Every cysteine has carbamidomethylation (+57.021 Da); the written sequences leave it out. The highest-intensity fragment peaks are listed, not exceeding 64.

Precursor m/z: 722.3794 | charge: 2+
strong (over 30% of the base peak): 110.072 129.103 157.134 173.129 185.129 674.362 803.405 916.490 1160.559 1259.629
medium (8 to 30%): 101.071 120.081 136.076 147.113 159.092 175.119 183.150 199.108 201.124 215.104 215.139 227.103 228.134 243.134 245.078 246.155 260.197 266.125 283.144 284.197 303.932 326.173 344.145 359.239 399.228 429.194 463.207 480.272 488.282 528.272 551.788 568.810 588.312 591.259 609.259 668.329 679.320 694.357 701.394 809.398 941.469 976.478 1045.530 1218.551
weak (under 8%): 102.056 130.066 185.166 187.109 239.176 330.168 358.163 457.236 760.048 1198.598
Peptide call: ALVDELEWEIAR
Estimated confidence: 99%
Monoisotopic mass: 1442.7405 Da | Matched intensity: 55% | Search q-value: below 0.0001 | Protein: Protein canopy homolog 2 (Cnpy2, Q9QXT0) | Precursor neutral mass: 1442.744 Da
Marked peaks:
immonium E: 102.056
a(2): 157.134
immonium W: 159.092
y(1): 175.119
b(2): 185.129
internal-VD-CO: 187.109
internal-VD: 215.104
internal-EL-CO: 215.139
internal-EL: 243.134
internal-DE: 245.078
y(2): 246.155
b(3): 284.197
internal-VDE: 344.145
internal-DEL: 358.163
y(3): 359.239
b(4): 399.228
y(4): 488.282
b(5): 528.272
y(5): 674.362
y(6): 803.405
y(7): 916.490
y(8): 1045.530
y(9): 1160.559
b(10): 1198.598
y(10): 1259.629

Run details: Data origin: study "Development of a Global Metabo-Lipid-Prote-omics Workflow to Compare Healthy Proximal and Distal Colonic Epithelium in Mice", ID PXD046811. Source species: Mus musculus. Sample details: genotype: wild type; health: healthy. Digestion protease: trypsin. Instrument and fragmentation method: Q Exactive HF-X, HCD.